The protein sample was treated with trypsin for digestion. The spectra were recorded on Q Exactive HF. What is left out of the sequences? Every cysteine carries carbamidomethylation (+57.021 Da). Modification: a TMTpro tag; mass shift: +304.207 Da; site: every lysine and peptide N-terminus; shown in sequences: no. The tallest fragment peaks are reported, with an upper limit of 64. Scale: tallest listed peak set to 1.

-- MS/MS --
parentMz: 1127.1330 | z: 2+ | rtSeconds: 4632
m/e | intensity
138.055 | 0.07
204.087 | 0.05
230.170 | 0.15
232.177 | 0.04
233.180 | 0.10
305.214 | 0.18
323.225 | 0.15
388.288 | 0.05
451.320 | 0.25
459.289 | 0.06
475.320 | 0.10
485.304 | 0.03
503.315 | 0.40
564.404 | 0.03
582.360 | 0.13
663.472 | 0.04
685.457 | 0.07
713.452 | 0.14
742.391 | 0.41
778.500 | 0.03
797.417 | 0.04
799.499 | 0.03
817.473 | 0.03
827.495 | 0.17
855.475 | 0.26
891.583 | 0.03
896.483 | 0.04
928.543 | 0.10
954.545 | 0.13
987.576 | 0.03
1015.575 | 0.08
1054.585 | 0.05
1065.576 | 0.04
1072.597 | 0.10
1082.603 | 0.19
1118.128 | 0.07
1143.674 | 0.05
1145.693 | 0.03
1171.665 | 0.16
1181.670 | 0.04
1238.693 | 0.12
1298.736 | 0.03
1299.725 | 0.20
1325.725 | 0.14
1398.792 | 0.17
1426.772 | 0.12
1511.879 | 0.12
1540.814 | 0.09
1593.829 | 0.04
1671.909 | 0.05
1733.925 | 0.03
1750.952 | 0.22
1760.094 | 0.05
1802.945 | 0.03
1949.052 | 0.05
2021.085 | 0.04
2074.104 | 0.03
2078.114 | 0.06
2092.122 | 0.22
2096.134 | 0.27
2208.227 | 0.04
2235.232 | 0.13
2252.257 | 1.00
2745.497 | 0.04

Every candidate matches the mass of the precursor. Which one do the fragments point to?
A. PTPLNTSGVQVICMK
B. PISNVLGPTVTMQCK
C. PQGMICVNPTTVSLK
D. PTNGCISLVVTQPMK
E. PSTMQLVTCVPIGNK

Select A (PTPLNTSGVQVICMK). b and y ions with a match: 24 for A, 2 for B, 4 for C, 6 for D and 2 for E.

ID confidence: confident
Peak assignments:
mz,ion
451.32,y1 +K
582.36,y2 +M
742.39,y3 +C
855.48,y4 +I
954.55,y5 +V
1082.60,y6 +Q
1181.67,y7 +V
1238.69,y8 +G
1325.73,y9 +S
1426.77,y10 +T
1540.81,y11 +N
1750.95,y13 +PL
503.32,b2 +PT
713.45,b4 +PL
827.50,b5 +N
928.54,b6 +T
1015.58,b7 +S
1072.60,b8 +G
1171.67,b9 +V
1299.73,b10 +Q
1398.79,b11 +V
1511.88,b12 +I
1671.91,b13 +C
1802.95,b14 +M
1065.58,y6-NH3
1733.93,y13-NH3
485.30,b2-H2O
1054.59,b8-H2O
475.32,a2
685.46,a4
799.50,a5
987.58,a7
1143.67,a9
1118.13,precursor-H2O++
305.21,intact tag